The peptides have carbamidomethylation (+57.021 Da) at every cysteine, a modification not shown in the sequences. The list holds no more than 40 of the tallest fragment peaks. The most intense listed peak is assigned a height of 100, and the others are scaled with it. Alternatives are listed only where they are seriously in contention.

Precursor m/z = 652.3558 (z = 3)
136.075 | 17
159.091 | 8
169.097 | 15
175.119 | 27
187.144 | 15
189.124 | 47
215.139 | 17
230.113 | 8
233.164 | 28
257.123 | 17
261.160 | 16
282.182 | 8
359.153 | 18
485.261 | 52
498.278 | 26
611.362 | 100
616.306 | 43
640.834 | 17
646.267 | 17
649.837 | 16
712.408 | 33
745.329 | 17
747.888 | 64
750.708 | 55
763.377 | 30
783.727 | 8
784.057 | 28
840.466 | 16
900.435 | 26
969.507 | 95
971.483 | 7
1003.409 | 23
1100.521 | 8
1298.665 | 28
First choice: ARQAAITQEISEIVGGAAAV
Reliability: 90%
Could also be: none close
Modified residues: none | Formula: C83H143N25O29 | Calculated monoisotopic mass: 1954.0484 Da | Error: -1.4 ppm | Bonds covered: 7 of 19 | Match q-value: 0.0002 | Order not fixed by the main ion series: A1-A5, I10-E12, I13-A18, A19-V20
Peaks accounted for:
* 187.14 = internal IT-CO
* 189.12 = y2
* 215.14 = internal IT
* 230.11 = internal TQ
* 257.12 = internal GGAA
* 359.15 = internal TQE
* 485.26 = b9^2
* 498.28 = b5
* 611.36 = b6
* 640.83 = b12-H2O^2
* 649.84 = b12^2
* 712.41 = b7
* 840.47 = b8
* 969.51 = b9
* 1298.67 = b12

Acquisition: Source species: Pseudomonas putida KT2440. Experimental condition: strain: PaW85 (KT2440 isogenic); material: whole cells; genotype: wild type; medium: M9 glucose + casamino acids; time: mid-log phase. enzyme=trypsin. The instrument in this experiment was LTQ Orbitrap XL.